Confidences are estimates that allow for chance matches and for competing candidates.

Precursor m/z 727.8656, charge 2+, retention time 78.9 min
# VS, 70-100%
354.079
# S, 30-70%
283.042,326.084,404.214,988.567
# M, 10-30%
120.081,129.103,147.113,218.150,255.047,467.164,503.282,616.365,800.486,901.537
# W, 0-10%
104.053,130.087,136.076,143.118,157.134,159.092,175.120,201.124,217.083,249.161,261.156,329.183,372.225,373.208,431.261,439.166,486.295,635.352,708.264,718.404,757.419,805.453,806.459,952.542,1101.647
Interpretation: C(+47.98)MALSTAILVGEAK - strong, 90%
Theoretical neutral mass: 1453.7157 Da
Explained intensity: 82%
Protein match: Methylmalonate-semialdehyde/malonate-semialdehyde dehydrogenase [acylating], mitochondrial (ALDH6A1, Q07536)
Species: Bos taurus
Observed mass: 1453.717 Da
Order not fixed by the main ion series: C1-M2, A7-I8, G11-E12
Peak identities: 104.053 Imm-M, 129.103 y1-H2O, 130.087 y1-NH3, 147.113 y1, 201.124 y2-NH3, 218.150 y2, 255.047 a2, 283.042 b2, 326.084 a3, 329.183 y3-H2O, 354.079 b3, 373.208 int. ALST, 404.214 y4, 439.166 a4, 467.164 b4, 503.282 y5, 616.365 y6, 708.264 b7-H2O, 800.486 y8, 901.537 y9, 988.567 y10, 1101.647 y11

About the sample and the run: The sample is from Bos taurus. Conditions of this sample: strain: German Holstein; material: kidney cortex and medulla; medium: total mixed ration, 15% crude protein. Digest: trypsin. Instrument of acquisition: Q Exactive HF.